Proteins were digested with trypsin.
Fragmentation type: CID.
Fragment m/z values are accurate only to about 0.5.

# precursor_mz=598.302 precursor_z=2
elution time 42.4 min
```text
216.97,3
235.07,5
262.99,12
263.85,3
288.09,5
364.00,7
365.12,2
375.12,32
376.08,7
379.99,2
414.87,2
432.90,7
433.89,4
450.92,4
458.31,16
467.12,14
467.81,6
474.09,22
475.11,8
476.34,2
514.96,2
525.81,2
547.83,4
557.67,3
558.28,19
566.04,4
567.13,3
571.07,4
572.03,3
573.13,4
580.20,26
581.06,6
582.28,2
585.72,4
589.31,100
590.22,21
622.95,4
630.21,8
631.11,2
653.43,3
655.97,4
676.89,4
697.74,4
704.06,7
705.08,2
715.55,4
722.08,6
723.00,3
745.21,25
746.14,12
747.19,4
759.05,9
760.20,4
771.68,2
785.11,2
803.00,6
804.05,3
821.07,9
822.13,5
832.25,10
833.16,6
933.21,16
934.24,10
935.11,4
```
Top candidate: FDTSN(deam)GVVSIR
P(correct): 99%
Mods: deamidation on N5
Elemental formula: C51H82N14O19
Explained intensity: 64%
Observed mass: 1194.589 Da
Identified fragments: {"b_2": 262.99, "y_2": 288.09, "b_3": 364.00, "b_3 M+1": 365.12, "y_3": 375.12, "y_3 M+1": 376.08, "b_4-18": 432.90, "b_4": 450.92, "y_9^2": 467.12, "y_4": 474.09, "y_4 M+1": 475.11, "b_5": 566.04, "y_5": 573.13, "p-18^2": 589.31, "b_6": 622.95, "y_6": 630.21, "y_6 M+1": 631.11, "b_7-18": 704.06, "b_7": 722.08, "b_7 M+1": 723.00, "y_7": 745.21, "y_7 M+1": 746.14, "b_8": 821.07, "b_8 M+1": 822.13, "y_8": 832.25, "y_8 M+1": 833.16, "y_9": 933.21, "y_9 M+1": 934.24}